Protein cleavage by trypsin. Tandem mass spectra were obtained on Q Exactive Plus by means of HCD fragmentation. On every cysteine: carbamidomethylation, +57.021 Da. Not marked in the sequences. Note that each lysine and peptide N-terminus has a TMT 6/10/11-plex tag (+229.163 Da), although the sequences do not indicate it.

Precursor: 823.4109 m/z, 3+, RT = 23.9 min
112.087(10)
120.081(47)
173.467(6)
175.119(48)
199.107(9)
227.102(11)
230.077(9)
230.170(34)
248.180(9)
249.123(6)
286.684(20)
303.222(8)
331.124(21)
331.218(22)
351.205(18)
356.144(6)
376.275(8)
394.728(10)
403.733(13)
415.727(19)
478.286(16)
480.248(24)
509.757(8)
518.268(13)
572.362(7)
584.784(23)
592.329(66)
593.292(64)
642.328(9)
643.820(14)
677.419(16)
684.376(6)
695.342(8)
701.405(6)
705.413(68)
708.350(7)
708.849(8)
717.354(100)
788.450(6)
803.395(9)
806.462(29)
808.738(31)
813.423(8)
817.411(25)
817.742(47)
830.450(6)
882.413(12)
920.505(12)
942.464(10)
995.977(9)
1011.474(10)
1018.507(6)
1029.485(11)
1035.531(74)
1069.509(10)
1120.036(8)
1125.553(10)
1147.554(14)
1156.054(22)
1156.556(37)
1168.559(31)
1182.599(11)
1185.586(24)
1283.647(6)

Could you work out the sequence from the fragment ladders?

Precursor m/z 823.4109, charge 3+, neutral mass 2467.211 Da.

With water plus a proton (19.018) as the starting point, the y ladder from the C-terminus reads:
y1 175.119: +156.101 = R
y? 572.362: +397.243 = residues not identified by this step
y? 701.405: +129.043 = E
y? 830.450: +129.045 = E
y? 1185.586: +355.136 = residues not identified by this step
Last y ion to MH+: 1282.63 = residues not identified by this step

The b ions, taken from the N-terminus, build up from a proton (1.007):
b1 331.218: +330.211 = T with the terminal +229.16
b2 478.286: +147.068 = F
b3 592.329: +114.043 = N
b4 705.413: +113.084 = L/I
b5 806.462: +101.049 = T
b6 920.505: +114.043 = N
b7 1035.531: +115.026 = D
b8 1182.599: +147.068 = F
b9 1283.647: +101.048 = T

These singly charged ions give only part of the sequence: TFNLTNDFT[355.136]EE[397.243]R. I and L are not distinguished.

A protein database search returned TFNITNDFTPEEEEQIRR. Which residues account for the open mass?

PEE accounts for the 355.136 gap (calc. 355.138).
QIR accounts for the 397.243 gap (calc. 397.244).
The whole peptide comes to 2467.218 Da, against 2467.211 measured.

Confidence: almost certain
Matched peaks:
- imm R-NH3, 112.087
- imm F, 120.081
- y1, 175.119
- internal TP, 199.107
- internal PE, 227.102
- internal ND, 230.077
- whole tag, 230.170
- internal FT, 249.123
- y4 2+, 286.684
- a1, 303.222
- internal TND, 331.124
- b1, 331.218
- y5 2+, 351.205
- internal PEE, 356.144
- y6 2+, 415.727
- b2, 478.286
- y7 2+, 480.248
- y4, 572.362
- y9-NH3 2+, 584.784
- b3, 592.329
- y9 2+, 593.292
- y10 2+, 643.820
- a4, 677.419
- y5-NH3, 684.376
- y5, 701.405
- b4, 705.413
- y11-H2O 2+, 708.350
- y11-H2O 2+ isotope, 708.849
- y11 2+, 717.354
- b5-H2O, 788.450
- b5, 806.462
- y6-NH3, 813.423
- p-H2O 3+, 817.411
- p-NH3 3+, 817.742
- y6, 830.450
- y14 2+, 882.413
- b6, 920.505
- y7-NH3, 942.464
- y16 2+, 995.977
- b7-NH3, 1018.507
- b7, 1035.531
- y17 2+, 1069.509
- b17 2+, 1147.554
- y9-NH3, 1168.559
- b8, 1182.599
- y9, 1185.586
- b9, 1283.647